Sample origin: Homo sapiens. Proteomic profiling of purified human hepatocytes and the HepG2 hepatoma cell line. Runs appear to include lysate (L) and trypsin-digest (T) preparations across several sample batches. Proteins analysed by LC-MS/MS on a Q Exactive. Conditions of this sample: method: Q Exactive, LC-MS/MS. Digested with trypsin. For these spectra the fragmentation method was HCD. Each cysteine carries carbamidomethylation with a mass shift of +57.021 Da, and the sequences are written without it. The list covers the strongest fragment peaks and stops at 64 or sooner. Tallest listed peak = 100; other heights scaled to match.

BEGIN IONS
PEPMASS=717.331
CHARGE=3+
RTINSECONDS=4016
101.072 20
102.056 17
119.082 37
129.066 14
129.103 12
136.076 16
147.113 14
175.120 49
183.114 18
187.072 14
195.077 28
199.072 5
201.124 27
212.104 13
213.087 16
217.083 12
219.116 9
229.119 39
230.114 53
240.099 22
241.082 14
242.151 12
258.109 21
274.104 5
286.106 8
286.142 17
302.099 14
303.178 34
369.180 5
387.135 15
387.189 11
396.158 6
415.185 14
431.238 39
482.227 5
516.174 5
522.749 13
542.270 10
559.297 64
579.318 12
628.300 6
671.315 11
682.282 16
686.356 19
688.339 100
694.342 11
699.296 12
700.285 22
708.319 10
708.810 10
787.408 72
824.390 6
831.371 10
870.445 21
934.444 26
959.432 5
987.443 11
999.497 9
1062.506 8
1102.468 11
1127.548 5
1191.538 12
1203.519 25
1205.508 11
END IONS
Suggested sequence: LDGESSELQEQM(+15.99)VEQQQR
Assignment confidence: 0.99
Modified residues: oxidation on M12; Chemical formula: C85H140N26O37S; Matched intensity: 67%; Source protein: Myosin-14 (MYH14, Q7Z406)
Annotation: 101.072 = imm Q | 102.056 = imm E | 175.120 = y1 | 187.072 = int. GE | 199.072 = int. ES-H2O | 201.124 = a2 | 217.083 = int. ES | 229.119 = b2 | 230.114 = int. QE-CO | 240.099 = int. QE-H2O | 242.151 = int. LQ | 258.109 = int. QE | 274.104 = int. GES | 286.142 = b3 | 302.099 = int. DGE | 303.178 = y2 | 387.189 = a4 | 415.185 = b4 | 431.238 = y3 | 522.749 = y8-H2O^2 | 542.270 = y4-NH3 | 559.297 = y4 | 671.315 = y5-NH3 | 688.339 = y5 | 700.285 = b7-H2O | 787.408 = y6 | 831.371 = b8 | 870.445 = y7-CH4SO | 934.444 = y7 | 959.432 = b9 | 1062.506 = y8 | 1127.548 = y9-CH4SO | 1191.538 = y9